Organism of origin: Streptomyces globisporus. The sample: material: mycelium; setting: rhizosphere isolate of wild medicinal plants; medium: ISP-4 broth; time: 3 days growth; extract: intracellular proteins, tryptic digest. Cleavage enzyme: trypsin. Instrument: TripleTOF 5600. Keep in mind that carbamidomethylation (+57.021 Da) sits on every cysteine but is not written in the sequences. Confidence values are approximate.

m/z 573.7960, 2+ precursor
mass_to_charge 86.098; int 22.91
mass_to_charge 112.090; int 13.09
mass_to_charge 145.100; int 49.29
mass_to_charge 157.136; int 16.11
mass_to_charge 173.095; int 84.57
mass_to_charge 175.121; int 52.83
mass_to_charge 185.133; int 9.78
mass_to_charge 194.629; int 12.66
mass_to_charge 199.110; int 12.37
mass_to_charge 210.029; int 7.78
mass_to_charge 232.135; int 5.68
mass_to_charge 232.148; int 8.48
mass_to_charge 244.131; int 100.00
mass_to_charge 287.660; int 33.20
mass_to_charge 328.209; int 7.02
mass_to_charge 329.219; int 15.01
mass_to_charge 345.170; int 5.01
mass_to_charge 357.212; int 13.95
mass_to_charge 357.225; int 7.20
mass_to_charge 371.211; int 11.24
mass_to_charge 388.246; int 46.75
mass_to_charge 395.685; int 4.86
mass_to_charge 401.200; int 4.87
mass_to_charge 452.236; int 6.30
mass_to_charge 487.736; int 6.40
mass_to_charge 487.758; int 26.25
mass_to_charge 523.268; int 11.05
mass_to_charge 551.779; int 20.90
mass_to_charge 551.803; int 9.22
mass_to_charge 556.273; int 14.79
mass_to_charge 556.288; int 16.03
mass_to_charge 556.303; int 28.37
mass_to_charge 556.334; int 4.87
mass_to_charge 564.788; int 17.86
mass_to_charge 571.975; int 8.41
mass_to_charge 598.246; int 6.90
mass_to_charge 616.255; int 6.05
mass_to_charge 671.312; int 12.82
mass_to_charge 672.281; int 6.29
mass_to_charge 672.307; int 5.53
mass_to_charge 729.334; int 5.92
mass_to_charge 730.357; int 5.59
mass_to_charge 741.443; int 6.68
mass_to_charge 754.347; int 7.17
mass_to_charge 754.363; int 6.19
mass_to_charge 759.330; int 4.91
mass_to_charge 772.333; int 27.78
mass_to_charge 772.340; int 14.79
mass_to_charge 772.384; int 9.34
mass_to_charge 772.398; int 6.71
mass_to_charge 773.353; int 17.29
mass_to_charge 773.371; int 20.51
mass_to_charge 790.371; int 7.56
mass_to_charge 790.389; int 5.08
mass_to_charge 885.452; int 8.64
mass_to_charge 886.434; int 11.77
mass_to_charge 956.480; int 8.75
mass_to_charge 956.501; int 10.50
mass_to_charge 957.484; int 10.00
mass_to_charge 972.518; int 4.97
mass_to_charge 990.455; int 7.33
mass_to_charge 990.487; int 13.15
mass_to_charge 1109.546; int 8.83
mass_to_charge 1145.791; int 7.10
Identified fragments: {"175.121": "y1 +R", "388.246": "y3 +GR", "287.660": "y5^2 +AD", "345.170": "y6^2 +D", "790.389": "y7 +T", "452.236": "y8^2 +I", "487.758": "y9^2 +A", "523.268": "y10^2 +A", "173.095": "b2 +TA", "244.131": "b3 +A", "357.212": "b4 +I", "371.211": "y3-NH3", "556.288": "y5-H2O", "671.312": "y6-H2O", "672.307": "y6-NH3", "772.384": "y7-H2O", "773.353": "y7-NH3", "885.452": "y8-H2O", "886.434": "y8-NH3", "956.501": "y9-H2O", "957.484": "y9-NH3", "145.100": "a2", "329.219": "a4", "564.788": "precursor-H2O^2", "86.098": "L/I immonium"}
ID: TAAITDADGRR (prob. 0.99)
Mods: none; Chemical formula: C45H79N17O18; Theoretical neutral mass: 1145.5789 Da; Intensity explained: 61%; Cleavages seen: 8 of 10; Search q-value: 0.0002; From protein: 5-methyltetrahydropteroyltriglutamate--homocysteine methyltransferase (metE, A0ABN8VG45); Residues: 411-421; Organism: Streptomyces globisporus